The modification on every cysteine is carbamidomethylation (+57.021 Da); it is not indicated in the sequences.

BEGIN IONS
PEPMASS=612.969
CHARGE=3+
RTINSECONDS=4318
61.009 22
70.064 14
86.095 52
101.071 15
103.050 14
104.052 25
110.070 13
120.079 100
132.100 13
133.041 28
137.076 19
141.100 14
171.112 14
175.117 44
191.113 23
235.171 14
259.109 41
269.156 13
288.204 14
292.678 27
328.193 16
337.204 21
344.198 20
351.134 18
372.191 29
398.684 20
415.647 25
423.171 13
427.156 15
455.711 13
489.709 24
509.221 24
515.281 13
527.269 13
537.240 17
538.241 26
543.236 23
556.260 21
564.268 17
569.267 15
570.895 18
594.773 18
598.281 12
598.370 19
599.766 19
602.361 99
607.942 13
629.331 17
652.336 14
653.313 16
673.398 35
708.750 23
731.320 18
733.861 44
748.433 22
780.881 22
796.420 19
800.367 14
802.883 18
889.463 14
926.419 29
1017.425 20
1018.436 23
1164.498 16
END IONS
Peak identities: 175.12 y1, 288.20 y2, 602.36 y6, 673.40 y7, 337.20 y7++, 259.11 b2, 372.19 b3, 800.37 b6, 1017.43 b8, 509.22 b8++, 1164.50 b9, 292.68 y6-H2O++, 328.19 y7-H2O++, 780.88 y14-H2O++, 344.20 a3, 86.10 Imm-L/I, 101.07 Imm-Q, 104.05 Imm-M, 110.07 Imm-H, 120.08 Imm-F, 1018.44 b8 iso1
Leading candidate: (fo)-VMLYHQGCFAGGTVLR (85%); another sequence or form (15%)
Mods: formylation on the N-terminus; Molecular formula: C81H125N23O22S2; Share of listed intensity explained: 46%; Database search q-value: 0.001; Measured neutral mass: 1835.885 Da; Residues whose order the peaks leave open: V1-M2, Y4-Q6, G7-C8, G11-V14

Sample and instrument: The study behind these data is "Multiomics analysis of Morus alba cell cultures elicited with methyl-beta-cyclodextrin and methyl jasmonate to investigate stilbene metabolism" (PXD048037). The analysed material came from Morus alba. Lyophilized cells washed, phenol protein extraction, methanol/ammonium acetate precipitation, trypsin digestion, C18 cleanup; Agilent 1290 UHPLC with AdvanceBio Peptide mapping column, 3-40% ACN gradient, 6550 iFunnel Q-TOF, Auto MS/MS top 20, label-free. Sample details: material: suspension culture cells; extract: total protein, phenol extraction, tryptic digest; time: 72 h. Proteins were proteolysed with trypsin. The instrument was 6550 iFunnel Q-TOF LC/MS, and the fragmentation method was CID.